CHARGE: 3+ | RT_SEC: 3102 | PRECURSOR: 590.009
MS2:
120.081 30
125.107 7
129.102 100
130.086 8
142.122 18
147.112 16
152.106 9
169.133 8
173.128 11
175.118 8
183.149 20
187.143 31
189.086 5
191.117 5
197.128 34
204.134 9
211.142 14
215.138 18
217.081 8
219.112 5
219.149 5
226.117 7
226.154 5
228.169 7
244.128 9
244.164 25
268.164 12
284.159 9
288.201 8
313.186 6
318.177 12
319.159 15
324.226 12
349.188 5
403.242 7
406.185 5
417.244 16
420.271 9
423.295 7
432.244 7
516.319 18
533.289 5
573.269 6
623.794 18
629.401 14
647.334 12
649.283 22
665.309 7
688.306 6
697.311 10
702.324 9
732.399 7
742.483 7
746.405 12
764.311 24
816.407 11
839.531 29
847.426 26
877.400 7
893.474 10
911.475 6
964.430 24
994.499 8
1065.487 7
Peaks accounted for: y1 (147.11), y3 (318.18), y4 (417.24), y5 (516.32), y6 (629.40), y7 (742.48), y8 (839.53), y8++ (420.27), b2 (228.17), b6 (688.31), b7 (816.41), y1-H2O (129.10), y1-NH3 (130.09), y2-NH3 (244.13), b2-NH3 (211.14), b8-H2O (911.48), IPL internal (324.23), PLLV internal (423.30)
Hits:
1. VKSEEDKIPLLVVGNK, probability 0.99
Theoretical neutral mass: 1767.0142 Da; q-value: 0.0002; Species: Mus musculus; Residues the ladder does not order: V1-K2, S3-D6, G14-N15
Looks chimeric with: RVFITDDFHDM(ox)MPK/3 at m/z 589.94, with y2 (244.16), b3 (403.24), b6 (732.40), b7 (847.43), b8 (994.50)

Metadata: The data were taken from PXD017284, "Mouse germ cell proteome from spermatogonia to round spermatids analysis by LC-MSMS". The sample originates from Mus musculus. Conditions of this sample: material: male germ cells; fraction: fraction 3. The digesting enzyme was trypsin. Precursors were fragmented using HCD; instrument: Q Exactive HF.